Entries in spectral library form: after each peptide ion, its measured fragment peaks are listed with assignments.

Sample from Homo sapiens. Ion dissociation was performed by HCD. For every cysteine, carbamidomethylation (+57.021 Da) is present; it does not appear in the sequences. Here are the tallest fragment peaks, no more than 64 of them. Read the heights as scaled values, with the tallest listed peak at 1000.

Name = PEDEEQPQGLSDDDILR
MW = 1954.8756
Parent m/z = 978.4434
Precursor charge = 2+
Peak m/z | relative abundance | Annotation
---: | ---: | ---:
113.977 | 19 | 
171.261 | 24 | 
175.119 | 70 | y1
182.046 | 22 | 
186.316 | 26 | 
199.107 | 75 | a2
216.129 | 29 | 
227.102 | 149 | b2
265.393 | 40 | 
267.993 | 29 | 
295.207 | 38 | 
342.129 | 207 | b3
358.663 | 39 | 
401.285 | 70 | y3
419.182 | 33 | 
428.984 | 34 | 
471.177 | 116 | b4
496.156 | 47 | 
600.215 | 68 | b5
617.239 | 61 | 
631.347 | 43 | y5
728.269 | 330 | b6
746.370 | 57 | y6
833.396 | 163 | y7
899.737 | 50 | 
946.471 | 57 | y8
970.436 | 57 | 
1003.499 | 192 | y9
1004.519 | 68 | 
1086.106 | 45 | 
1092.192 | 55 | 
1118.386 | 46 | 
1228.614 | 1000 | y11
1231.324 | 50 | 
1730.843 | 52 | 
1802.837 | 49 | 
Est. probability: 99%